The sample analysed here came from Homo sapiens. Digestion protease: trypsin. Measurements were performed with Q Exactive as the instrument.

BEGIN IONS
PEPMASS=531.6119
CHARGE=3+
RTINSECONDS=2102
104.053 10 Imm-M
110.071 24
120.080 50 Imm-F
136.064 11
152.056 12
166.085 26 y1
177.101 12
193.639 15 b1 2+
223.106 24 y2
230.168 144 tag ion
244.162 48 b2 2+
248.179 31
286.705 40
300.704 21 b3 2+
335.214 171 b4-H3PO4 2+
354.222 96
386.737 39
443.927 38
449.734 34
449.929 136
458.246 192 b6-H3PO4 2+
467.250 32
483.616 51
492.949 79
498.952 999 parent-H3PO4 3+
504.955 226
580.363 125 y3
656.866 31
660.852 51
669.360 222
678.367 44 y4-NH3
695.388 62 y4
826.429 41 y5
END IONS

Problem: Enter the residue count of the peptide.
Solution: The peptide has 9 residues.

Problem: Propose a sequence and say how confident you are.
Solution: [TMT6plex]-RTLS[Phospho]MDK[TMT6plex]GF, 0.99

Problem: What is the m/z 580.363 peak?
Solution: Ion: y3. m/z: 580.363. Corresponds to the last 3 residues (KGF), charge 1+.

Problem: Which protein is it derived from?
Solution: ATP-dependent 6-phosphofructokinase, liver type (PFKL, P17858), residues 772 to 780.

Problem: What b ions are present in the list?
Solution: b1, b2 and b3.